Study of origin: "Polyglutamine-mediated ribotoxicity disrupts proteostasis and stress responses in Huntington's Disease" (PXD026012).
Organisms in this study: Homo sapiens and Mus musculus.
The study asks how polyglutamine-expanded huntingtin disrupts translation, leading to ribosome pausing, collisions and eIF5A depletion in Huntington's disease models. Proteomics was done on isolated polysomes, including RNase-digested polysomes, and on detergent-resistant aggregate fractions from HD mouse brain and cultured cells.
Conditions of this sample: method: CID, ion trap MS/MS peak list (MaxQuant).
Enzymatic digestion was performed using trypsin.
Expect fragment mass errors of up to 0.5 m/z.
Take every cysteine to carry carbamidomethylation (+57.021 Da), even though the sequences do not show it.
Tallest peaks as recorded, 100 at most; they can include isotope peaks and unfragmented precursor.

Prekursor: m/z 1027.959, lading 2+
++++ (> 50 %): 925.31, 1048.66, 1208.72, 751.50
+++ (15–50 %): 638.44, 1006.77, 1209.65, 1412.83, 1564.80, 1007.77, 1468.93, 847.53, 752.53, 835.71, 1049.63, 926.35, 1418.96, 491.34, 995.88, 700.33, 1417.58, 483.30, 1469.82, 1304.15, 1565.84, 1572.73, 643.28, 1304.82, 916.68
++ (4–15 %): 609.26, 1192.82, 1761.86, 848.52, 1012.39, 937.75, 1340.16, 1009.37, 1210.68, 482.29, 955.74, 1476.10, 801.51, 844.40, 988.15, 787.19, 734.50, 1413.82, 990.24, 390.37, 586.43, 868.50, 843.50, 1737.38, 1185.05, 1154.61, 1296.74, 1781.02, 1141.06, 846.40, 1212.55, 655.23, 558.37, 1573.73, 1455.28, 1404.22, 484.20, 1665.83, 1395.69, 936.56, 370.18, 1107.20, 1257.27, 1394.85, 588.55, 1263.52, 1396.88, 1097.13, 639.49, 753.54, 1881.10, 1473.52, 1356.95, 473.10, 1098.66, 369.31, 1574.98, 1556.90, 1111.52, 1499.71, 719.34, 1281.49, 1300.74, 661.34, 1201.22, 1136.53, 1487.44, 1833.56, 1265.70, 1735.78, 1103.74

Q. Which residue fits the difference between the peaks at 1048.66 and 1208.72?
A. The gap is 160.06, which matches cysteine (C) with carbamidomethylation, residue mass 160.03.

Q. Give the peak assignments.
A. b2 at 370.18; y3 at 390.37; b3 at 483.30; y4 at 491.34; y5 at 638.44; y5 isotope at 639.49; b4 at 643.28; b5 at 700.33; y6-NH3 at 734.50; y6 at 751.50; y6 isotope at 752.53; y13++ at 787.19; y14++ at 843.50; b6 at 847.53; b6 isotope at 848.52; y15++ at 925.31; y9 at 1048.66; y9 isotope at 1049.63; y10 at 1208.72; y10 isotope at 1209.65; y12 at 1412.83; y12 isotope at 1413.82; b11 at 1417.58; b12 at 1564.80; b12 isotope at 1565.84; y13 at 1572.73; y13 isotope at 1573.73; b13 at 1665.83; b14-H2O at 1761.86; b15 at 1881.10

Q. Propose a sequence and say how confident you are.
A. (carb)-YYLCGFCPAELFTNTR
Posterior probability: 90%